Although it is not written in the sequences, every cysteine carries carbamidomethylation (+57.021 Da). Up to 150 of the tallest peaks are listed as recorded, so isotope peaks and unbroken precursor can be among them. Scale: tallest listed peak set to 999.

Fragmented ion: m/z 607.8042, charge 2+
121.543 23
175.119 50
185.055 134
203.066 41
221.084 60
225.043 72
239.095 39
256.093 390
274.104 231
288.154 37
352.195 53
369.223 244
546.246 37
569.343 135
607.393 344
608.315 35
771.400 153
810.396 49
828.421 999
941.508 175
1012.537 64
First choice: DSALGSDSLPPR
ID confidence: near certain, 99%
Other possibilities: none close
PTMs: none
Molecular formula: C50H83N15O20
Calculated mass: 1213.5939 Da
Mass error: -0.0 ppm
Intensity explained: 79%
Backbone bonds with an ion: 7 of 11
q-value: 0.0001
Protein match: Spectrin beta chain, non-erythrocytic 1 isoform X1 (LOC113507246, A0A7E5WZP3)
Taxon: Trichoplusia ni
Measured neutral mass: 1213.594 Da
Matched peaks: 175.119 [y1]; 369.223 [y3]; 569.343 [y5]; 771.400 [y7]; 828.421 [y8]; 941.508 [y9]; 1012.537 [y10]; 203.066 [b2]; 274.104 [b3]; 352.195 [y3-NH3]; 185.055 [b2-H2O]; 256.093 [b3-H2O]

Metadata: Species in the dataset: Spodoptera frugiperda and Trichoplusia ni. Sample details: strain: High Five; material: cells; extract: tryptic peptides, high pH reversed-phase prefractionated; method: MaxQuant Andromeda peak list, HCD FTMS. For digestion, trypsin was used. These are deconvoluted peaks, so an ion of higher charge, the precursor included, can appear at its 1+ m/z.